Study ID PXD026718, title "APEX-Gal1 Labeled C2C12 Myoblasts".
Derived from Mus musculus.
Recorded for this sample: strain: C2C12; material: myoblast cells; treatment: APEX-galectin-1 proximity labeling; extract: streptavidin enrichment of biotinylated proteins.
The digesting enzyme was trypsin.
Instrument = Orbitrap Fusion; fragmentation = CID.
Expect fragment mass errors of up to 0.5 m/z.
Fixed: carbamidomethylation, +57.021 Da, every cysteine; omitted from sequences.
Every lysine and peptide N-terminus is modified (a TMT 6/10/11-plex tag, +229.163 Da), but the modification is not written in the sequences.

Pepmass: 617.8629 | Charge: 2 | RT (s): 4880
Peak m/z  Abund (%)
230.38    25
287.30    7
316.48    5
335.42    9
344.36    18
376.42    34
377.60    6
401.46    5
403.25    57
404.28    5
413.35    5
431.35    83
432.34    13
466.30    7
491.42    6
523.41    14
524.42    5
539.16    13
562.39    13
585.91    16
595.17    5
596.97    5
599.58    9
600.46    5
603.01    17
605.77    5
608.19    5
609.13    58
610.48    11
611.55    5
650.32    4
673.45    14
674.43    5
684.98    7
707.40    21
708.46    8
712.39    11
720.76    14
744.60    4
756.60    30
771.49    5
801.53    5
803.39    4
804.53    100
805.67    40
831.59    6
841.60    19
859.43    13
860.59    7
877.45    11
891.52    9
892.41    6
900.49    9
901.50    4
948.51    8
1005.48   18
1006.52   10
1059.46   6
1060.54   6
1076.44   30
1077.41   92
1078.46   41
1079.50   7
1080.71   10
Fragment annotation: 287.30 -> b1+ | 344.36 -> b2+ | 376.42 -> y1+ | 377.60 -> y1+ 13C | 403.25 -> a3+ | 413.35 -> b3-H2O+ | 431.35 -> b3+ | 432.34 -> b3+ 13C | 523.41 -> y2+ | 524.42 -> y2+ 13C | 609.13 -> precursor-H2O++ | 610.48 -> y3+ | 611.55 -> y3+ 13C | 707.40 -> y4+ | 708.46 -> y4+ 13C | 712.39 -> b6+ | 804.53 -> y5+ | 805.67 -> y5+ 13C | 831.59 -> a7+ | 841.60 -> b7-H2O+ | 859.43 -> b7+ | 860.59 -> b7+ 13C | 891.52 -> y6+ | 892.41 -> y6+ 13C | 948.51 -> y7+
Call: GGSPPSFK
Confidence: 99%
Other possibilities: n/a
Modified residues: only the fixed ones
Calculated mass: 1233.7123 Da
Matched intensity: 53%
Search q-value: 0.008
Species: Mus musculus
Measured neutral mass: 1233.711 Da
Residues whose order the peaks leave open: none